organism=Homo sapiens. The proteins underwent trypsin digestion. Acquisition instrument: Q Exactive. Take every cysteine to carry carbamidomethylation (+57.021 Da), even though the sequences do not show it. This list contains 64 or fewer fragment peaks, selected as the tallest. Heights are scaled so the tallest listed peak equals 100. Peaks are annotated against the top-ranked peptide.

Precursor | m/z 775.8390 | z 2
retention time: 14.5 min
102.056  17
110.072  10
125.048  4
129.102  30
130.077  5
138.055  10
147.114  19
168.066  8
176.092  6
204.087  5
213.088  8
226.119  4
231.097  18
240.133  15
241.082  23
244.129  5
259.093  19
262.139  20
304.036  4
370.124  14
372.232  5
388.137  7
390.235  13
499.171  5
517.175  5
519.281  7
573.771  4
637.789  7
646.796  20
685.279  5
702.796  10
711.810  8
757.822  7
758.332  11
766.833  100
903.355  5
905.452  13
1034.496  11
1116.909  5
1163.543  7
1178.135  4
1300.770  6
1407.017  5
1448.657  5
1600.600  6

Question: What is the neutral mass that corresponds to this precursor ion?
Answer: 1549.663 Da, obtained as 2 × (m/z − 1.00728).

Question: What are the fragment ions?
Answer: {"147.11": "y1 +K", "262.14": "y2 +D", "390.24": "y3 +K", "519.28": "y4 +E", "905.45": "y7 +KEE", "1034.50": "y8 +E", "1163.54": "y9 +E", "646.80": "y10^2+ +E", "259.09": "b2 +EE", "388.14": "b3 +E", "517.18": "b4 +E", "903.36": "b7 +EKE", "702.80": "b11^2+", "129.10": "y1-18", "244.13": "y2-18", "573.77": "y9-17^2+", "637.79": "y10-18^2+", "241.08": "b2-18", "370.12": "b3-18", "499.17": "b4-18", "102.06": "a1", "231.10": "a2", "766.83": "prec-18^2+"}

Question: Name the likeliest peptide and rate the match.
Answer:
#1 EEEEEKEEEKDK 99%

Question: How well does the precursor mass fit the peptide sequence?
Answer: A theoretical m/z of 775.8388 puts the error at +0.2 ppm.

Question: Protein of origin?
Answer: Calnexin (CANX, P27824), residues 526 to 537.